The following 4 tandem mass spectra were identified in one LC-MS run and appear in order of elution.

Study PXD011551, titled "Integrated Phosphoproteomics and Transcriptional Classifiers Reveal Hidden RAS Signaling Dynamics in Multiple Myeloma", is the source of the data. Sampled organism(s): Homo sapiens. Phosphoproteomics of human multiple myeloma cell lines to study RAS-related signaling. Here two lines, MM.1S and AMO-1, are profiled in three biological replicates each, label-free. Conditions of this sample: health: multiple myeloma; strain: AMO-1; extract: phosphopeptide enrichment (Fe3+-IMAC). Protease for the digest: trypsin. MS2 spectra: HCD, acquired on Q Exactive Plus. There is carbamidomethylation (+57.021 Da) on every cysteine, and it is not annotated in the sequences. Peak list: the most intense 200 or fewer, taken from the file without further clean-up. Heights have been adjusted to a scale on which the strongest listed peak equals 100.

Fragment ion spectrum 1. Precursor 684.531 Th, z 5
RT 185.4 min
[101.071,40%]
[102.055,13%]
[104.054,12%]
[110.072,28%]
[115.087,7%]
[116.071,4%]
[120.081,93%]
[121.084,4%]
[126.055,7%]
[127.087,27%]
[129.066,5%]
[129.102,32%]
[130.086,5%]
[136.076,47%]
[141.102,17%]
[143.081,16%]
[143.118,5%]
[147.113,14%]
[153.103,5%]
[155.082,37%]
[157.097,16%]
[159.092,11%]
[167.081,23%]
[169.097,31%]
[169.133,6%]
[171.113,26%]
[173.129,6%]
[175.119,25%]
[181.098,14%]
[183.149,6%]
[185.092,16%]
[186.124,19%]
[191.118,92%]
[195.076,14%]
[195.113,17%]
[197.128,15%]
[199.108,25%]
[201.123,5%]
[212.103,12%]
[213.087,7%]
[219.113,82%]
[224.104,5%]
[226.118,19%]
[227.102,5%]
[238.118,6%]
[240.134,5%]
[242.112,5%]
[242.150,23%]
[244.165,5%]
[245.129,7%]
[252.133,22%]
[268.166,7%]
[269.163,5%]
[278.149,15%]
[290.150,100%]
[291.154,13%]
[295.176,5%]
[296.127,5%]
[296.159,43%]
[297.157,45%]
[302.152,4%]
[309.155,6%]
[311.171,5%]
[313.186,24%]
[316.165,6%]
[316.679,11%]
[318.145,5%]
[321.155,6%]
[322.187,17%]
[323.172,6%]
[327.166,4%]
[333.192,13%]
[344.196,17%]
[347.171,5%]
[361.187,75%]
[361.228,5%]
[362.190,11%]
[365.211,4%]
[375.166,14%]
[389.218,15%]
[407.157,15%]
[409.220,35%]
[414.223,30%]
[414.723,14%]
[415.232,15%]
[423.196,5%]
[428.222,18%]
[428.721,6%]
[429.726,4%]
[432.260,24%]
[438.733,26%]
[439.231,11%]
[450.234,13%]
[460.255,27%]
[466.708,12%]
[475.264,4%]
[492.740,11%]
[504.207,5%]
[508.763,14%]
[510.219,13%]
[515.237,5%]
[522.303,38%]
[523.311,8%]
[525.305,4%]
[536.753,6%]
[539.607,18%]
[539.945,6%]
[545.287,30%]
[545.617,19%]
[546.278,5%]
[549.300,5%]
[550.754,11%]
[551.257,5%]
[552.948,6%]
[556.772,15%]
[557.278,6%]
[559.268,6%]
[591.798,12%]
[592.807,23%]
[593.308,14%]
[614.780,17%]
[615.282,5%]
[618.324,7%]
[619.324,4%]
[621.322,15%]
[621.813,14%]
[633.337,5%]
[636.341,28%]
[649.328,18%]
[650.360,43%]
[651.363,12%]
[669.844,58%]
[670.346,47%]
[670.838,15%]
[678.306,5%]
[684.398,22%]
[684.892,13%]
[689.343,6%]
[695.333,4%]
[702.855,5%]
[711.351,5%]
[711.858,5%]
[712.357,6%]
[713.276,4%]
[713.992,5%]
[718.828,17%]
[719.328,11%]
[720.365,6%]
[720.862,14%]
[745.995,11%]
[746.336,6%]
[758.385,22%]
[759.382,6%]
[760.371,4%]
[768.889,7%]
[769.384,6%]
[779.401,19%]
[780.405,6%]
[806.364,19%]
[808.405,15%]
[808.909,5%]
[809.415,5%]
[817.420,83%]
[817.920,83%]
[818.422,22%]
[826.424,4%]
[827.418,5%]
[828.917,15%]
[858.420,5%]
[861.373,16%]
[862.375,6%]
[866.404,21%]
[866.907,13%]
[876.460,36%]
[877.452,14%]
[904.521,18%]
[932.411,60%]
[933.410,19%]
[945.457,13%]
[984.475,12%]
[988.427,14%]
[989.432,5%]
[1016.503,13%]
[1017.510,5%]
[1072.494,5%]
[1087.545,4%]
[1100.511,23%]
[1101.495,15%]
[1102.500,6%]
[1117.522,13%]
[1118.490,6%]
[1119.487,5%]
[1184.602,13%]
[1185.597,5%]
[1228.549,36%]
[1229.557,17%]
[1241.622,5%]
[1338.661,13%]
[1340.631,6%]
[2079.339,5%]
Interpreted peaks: 101.071 = imm. Q, 102.055 = imm. E, 110.072 = imm. H, 115.087 = int AA-CO, 120.081 = imm. F, 121.084 = imm. F iso1, 127.087 = int PG-CO, 141.102 = int AP-CO, 143.081 = int AA, 143.118 = int AV-CO, 155.082 = int PG, 169.097 = int AP, 169.133 = int VP-CO, 171.113 = int AV, 173.129 = int LS-CO, 175.119 = y1, 181.098 = int PT-H2O, 191.118 = a2, 195.113 = int PP, 197.128 = int VP, 199.108 = int PT, 201.123 = int LS, 219.113 = b2, 226.118 = int QP, 227.102 = int PE, 240.134 = int APA, 242.150 = int QL, 252.133 = int PGP, 268.166 = int AVP, 278.149 = int PPT-H2O, 290.150 = b3, 291.154 = b3 iso1, 296.159 = int PPT, 297.157 = int PAQ, 316.679 = y5-H2O++, 322.187 = y2, 323.172 = int QPP, 333.192 = a4, 361.187 = b4, 362.190 = b4 iso1, 389.218 = int FAAV, 409.220 = y3, 423.196 = int PTSH, 432.260 = a5, 438.733 = y7++, 439.231 = y7++ iso1, 450.234 = int PPTPG, 460.255 = b5, 508.763 = y9-H3PO4++, 510.219 = int PPEDA, 522.303 = y4, 523.311 = y4 iso1, 592.807 = y11-H3PO4++, 593.308 = y11-H3PO4++ iso1, 621.322 = y12-H3PO4++, 633.337 = y5-NH3, 650.360 = y5, 651.363 = y5 iso1, 669.844 = y13-H3PO4++, 670.346 = y13-H3PO4++ iso1, 718.828 = y13++, 719.328 = y13++ iso1, 720.365 = y14-H3PO4++, 768.889 = y15-H3PO4++, 769.384 = y15-H3PO4++ iso1, 779.401 = y6, 780.405 = y6 iso1, 817.420 = y16-H3PO4++, 817.920 = y16-H3PO4++ iso1, 818.422 = y16-H3PO4++ iso2, 866.404 = y16++, 866.907 = y16++ iso1, 876.460 = y7, 1087.545 = y10-H3PO4, 1184.602 = y11-H3PO4, 1185.597 = y11-H3PO4 iso1, 1241.622 = y12-H3PO4
Candidates:
#1 AFAAVPTSHPPEDAPAQPPTPGPAAS[Phospho]PEQLSFR (prob. 0.99)

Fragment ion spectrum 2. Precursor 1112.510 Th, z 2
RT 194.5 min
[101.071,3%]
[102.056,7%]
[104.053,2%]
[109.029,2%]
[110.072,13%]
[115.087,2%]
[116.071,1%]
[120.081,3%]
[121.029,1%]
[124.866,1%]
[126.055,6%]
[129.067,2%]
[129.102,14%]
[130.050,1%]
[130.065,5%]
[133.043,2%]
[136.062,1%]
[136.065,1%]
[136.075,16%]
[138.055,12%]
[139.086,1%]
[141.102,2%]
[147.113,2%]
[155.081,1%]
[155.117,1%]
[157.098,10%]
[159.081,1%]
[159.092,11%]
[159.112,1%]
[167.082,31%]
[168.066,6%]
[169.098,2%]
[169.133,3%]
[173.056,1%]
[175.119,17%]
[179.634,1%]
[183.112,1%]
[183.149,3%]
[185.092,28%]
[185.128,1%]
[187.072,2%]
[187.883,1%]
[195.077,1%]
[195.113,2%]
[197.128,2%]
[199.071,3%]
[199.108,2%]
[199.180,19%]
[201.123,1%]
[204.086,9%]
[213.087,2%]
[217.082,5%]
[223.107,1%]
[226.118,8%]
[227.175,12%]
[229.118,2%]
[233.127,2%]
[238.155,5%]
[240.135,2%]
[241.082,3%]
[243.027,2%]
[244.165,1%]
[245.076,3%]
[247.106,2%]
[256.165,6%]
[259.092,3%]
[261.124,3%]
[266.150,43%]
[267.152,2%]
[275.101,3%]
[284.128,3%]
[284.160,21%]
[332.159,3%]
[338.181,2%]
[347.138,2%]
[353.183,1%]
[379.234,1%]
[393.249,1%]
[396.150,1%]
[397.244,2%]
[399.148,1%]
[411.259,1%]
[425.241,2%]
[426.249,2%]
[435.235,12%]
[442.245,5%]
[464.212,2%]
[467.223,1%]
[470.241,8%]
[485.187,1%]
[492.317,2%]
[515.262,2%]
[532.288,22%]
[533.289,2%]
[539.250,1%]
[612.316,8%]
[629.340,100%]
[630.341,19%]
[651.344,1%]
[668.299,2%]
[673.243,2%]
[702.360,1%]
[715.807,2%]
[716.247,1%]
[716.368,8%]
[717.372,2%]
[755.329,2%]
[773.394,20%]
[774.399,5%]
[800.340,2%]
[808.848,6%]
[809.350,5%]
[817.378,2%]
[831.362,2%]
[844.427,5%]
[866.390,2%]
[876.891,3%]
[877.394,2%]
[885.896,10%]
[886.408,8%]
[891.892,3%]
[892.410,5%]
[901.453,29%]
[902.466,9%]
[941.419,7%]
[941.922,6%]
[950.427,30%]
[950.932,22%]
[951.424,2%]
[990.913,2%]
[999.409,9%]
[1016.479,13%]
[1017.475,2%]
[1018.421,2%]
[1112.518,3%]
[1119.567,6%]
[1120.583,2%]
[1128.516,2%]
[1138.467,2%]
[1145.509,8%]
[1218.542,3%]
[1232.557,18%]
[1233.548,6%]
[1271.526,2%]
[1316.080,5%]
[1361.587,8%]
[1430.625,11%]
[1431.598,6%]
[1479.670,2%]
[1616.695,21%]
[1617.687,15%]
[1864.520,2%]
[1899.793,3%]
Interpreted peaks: 101.071 = int GA-CO, 102.056 = imm. E, 129.067 = int GA, 136.075 = imm. Y, 157.098 = int PS-CO, 159.092 = imm. W, 167.082 = int PS-H2O, 173.056 = int DG, 175.119 = y1, 185.092 = int PS, 195.113 = int PP, 199.071 = int ES-H2O, 199.180 = a2, 217.082 = int ES, 227.175 = b2, 233.127 = int PY-CO, 245.076 = int ED, 261.124 = int PY, 266.150 = int PSV-H2O, 267.152 = int PSV-H2O iso1, 284.160 = int PSV, 338.181 = y2, 393.249 = b4-H2O, 397.244 = int LPSV, 411.259 = b4, 435.235 = y3, 470.241 = int PSVW, 492.317 = b5-H2O, 515.262 = y4-NH3, 532.288 = y4, 533.289 = y4 iso1, 612.316 = y5-NH3, 629.340 = y5, 630.341 = y5 iso1, 715.807 = y14-H3PO4++, 716.368 = y6, 717.372 = y6 iso1, 773.394 = y7, 774.399 = y7 iso1, 808.848 = y15-H3PO4++, 809.350 = y15-H3PO4++ iso1, 844.427 = y8, 901.453 = y9, 950.427 = y18-H3PO4++, 950.932 = y18-H3PO4++ iso1, 990.913 = y18-NH3++, 999.409 = y18++, 1016.479 = y10, 1017.475 = y10 iso1, 1145.509 = y11, 1232.557 = y12, 1361.587 = y13, 1430.625 = y14-H3PO4, 1616.695 = y15-H3PO4, 1617.687 = y15-H3PO4 iso1
Candidates:
#1 LLPSVWS[Phospho]ESEDGAGSPPPYR (prob. 0.90)

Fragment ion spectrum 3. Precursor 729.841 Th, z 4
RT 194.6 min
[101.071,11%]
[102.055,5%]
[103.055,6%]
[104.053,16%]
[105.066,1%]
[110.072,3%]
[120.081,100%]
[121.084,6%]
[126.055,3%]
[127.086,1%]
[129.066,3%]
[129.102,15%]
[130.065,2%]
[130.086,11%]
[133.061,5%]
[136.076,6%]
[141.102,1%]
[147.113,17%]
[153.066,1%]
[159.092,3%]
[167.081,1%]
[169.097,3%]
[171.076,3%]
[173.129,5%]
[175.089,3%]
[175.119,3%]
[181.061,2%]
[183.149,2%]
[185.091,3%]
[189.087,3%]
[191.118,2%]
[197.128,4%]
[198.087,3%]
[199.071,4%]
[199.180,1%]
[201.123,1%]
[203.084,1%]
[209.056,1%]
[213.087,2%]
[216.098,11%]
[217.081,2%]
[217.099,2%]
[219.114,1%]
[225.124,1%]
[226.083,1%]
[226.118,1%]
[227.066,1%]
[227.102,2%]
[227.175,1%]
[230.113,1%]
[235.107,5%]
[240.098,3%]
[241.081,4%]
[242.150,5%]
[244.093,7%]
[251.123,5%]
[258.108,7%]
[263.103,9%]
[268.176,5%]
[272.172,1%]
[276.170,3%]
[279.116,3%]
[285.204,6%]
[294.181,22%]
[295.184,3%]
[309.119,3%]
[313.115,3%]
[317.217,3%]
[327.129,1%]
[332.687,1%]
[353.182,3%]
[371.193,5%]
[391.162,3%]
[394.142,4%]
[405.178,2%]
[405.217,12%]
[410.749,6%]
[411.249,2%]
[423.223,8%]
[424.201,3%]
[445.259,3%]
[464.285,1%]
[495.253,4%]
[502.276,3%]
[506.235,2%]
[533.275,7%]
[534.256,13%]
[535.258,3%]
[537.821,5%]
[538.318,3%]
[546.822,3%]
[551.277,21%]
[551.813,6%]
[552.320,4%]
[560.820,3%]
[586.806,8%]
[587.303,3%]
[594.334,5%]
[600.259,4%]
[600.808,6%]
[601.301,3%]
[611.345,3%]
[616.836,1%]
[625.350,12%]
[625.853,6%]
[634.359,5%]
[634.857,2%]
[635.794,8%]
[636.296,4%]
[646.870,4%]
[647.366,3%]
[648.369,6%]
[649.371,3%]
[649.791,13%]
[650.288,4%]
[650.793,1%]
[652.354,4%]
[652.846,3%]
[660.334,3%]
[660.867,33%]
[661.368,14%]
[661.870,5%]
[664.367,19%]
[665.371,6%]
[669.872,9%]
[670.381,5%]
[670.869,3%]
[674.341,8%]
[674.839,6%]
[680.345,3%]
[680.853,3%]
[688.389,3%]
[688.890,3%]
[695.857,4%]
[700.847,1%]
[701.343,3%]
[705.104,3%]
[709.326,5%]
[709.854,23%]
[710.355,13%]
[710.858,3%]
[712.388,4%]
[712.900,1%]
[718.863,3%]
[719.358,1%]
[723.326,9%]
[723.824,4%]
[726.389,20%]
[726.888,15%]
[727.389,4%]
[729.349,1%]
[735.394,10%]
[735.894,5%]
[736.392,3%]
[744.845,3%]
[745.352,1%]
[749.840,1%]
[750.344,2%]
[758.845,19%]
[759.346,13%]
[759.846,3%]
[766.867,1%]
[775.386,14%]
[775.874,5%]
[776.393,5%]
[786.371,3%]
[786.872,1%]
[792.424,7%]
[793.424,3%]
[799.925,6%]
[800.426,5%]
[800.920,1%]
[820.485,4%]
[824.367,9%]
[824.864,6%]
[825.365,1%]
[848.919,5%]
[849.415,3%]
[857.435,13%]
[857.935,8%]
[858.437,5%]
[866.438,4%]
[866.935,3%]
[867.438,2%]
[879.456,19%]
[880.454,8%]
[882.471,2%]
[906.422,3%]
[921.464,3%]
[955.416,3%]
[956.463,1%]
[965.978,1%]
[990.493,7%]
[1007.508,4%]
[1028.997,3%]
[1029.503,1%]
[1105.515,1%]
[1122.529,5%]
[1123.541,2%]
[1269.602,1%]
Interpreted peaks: 101.071 = imm. Q, 102.055 = imm. E, 104.053 = imm. M, 120.081 = imm. F, 121.084 = imm. F iso1, 129.102 = y1-H2O, 130.086 = y1-NH3, 147.113 = y1, 175.089 = int AM-CO, 191.118 = int FA-CO, 198.087 = int QS-H2O, 203.084 = int AM, 216.098 = int QS, 217.099 = int QS iso1, 219.114 = int FA, 226.118 = int PQ, 230.113 = int QE-CO, 235.107 = int FD-CO, 240.098 = int QE-H2O, 242.150 = int QI, 244.093 = int DQ, 251.123 = int MF-CO, 258.108 = int QE, 263.103 = int FD, 268.176 = b2-NH3, 276.170 = y2-H2O, 279.116 = int MF, 285.204 = b2, 294.181 = y2, 295.184 = y2 iso1, 332.687 = y5++, 353.182 = int IQE-H2O, 371.193 = int IQE, 391.162 = int FDQ, 394.142 = int MFD, 405.178 = int QEF, 405.217 = y3-H2O, 410.749 = b7-H3PO4++, 411.249 = b7-H3PO4++ iso1, 423.223 = y3, 495.253 = y8-H2O++, 506.235 = b12+++, 533.275 = y4-H2O, 534.256 = y4-NH3, 535.258 = y4-NH3 iso1, 538.318 = int RPQR, 551.277 = y4, 600.259 = b9++, 600.808 = b10-H3PO4++, 649.791 = b10++, 650.288 = b10++ iso1, 650.793 = b10++ iso2, 664.367 = y5, 665.371 = y5 iso1, 674.341 = b11-H3PO4++, 674.839 = b11-H3PO4++ iso1, 709.854 = b12-H3PO4++, 710.355 = b12-H3PO4++ iso1, 710.858 = b12-H3PO4++ iso2, 723.326 = b11++, 723.824 = b11++ iso1, 749.840 = b12-H2O++, 750.344 = b12-H2O++ iso1, 758.845 = b12++, 759.346 = b12++ iso1, 759.846 = b12++ iso2, 792.424 = y6, 793.424 = y6 iso1, 820.485 = b7-H3PO4, 824.367 = b13++, 824.864 = b13++ iso1, 825.365 = b13++ iso2, 848.919 = b14-H3PO4++, 849.415 = b14-H3PO4++ iso1, 879.456 = y7, 880.454 = y7 iso1, 906.422 = b15-H3PO4++, 955.416 = b15++, 990.493 = y8-NH3, 1007.508 = y8, 1105.515 = y9-NH3, 1269.602 = y10
Candidates:
#1 KRPQRAT[Phospho]S[Phospho]NVFAMFDQSQIQEFK (prob. 0.99)

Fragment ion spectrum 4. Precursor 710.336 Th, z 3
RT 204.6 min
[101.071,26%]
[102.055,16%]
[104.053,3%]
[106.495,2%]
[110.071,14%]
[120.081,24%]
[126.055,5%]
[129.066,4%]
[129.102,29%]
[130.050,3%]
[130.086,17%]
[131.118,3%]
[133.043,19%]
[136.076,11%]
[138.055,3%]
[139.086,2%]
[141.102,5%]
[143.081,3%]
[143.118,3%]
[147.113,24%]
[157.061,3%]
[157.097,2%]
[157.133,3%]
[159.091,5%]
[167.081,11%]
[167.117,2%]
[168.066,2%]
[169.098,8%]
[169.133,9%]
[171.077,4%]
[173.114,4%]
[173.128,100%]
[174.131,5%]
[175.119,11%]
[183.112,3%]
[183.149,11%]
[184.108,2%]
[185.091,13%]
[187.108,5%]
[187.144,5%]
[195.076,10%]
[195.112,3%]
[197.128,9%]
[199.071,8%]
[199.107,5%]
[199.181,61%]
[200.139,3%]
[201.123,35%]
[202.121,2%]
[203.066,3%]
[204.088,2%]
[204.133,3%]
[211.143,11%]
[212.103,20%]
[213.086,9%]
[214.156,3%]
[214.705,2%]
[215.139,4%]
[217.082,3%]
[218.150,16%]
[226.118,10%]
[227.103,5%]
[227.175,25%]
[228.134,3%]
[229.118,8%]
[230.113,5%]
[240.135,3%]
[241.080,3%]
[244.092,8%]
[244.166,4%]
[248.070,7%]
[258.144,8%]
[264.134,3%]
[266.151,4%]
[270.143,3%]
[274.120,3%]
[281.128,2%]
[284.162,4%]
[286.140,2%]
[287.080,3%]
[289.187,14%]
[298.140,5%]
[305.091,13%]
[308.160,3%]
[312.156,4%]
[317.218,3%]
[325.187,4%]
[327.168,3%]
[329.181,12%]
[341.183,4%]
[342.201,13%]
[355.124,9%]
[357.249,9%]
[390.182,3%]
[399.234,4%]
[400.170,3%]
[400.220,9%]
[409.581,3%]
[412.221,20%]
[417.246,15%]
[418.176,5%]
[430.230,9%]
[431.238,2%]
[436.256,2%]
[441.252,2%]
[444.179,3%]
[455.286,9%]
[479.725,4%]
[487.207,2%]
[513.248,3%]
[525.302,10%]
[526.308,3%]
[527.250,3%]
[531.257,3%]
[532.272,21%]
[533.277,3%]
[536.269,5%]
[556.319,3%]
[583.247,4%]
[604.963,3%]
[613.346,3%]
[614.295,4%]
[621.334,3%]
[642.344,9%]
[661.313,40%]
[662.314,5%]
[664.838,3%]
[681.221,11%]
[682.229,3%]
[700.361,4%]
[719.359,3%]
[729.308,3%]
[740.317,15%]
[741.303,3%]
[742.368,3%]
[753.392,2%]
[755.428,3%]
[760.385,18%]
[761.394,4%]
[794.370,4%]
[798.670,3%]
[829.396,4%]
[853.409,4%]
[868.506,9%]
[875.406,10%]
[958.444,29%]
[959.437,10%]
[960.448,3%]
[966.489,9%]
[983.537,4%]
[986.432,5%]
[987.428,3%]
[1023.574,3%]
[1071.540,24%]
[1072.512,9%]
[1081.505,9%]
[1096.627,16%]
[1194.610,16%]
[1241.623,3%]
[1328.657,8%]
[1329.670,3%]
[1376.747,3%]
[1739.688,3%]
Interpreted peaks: 101.071 = imm. Q, 102.055 = imm. E, 129.102 = y1-H2O, 130.086 = y1-NH3, 133.043 = imm. C(cam), 147.113 = y1, 173.128 = a2, 174.131 = a2 iso1, 183.112 = b2-H2O, 200.139 = y2-H2O, 201.123 = b2, 218.150 = y2, 240.135 = int SGL-H2O, 258.144 = int SGL, 287.080 = int CSG-H2O, 289.187 = y3, 305.091 = int CSG, 312.156 = b3-NH3, 329.181 = b3, 399.234 = y4-H2O, 400.220 = y4-NH3, 412.221 = b4-H2O, 417.246 = y4, 418.176 = int ICSG, 430.230 = b4, 479.725 = y9-H3PO4++, 525.302 = b5-H2O, 526.308 = b5-H2O iso1, 532.272 = y5, 533.277 = y5 iso1, 536.269 = y10-H3PO4++, 661.313 = y6, 662.314 = y6 iso1, 664.838 = y13-H3PO4++, 742.368 = y7-H2O, 760.385 = y7, 761.394 = y7 iso1, 875.406 = y8, 958.444 = y9-H3PO4, 1071.540 = y10-H3PO4, 1328.657 = y13-H3PO4, 1329.670 = y13-H3PO4 iso1
Candidates:
#1 SIQTICSGLLT[Phospho]DVEDQAAK (prob. 0.99)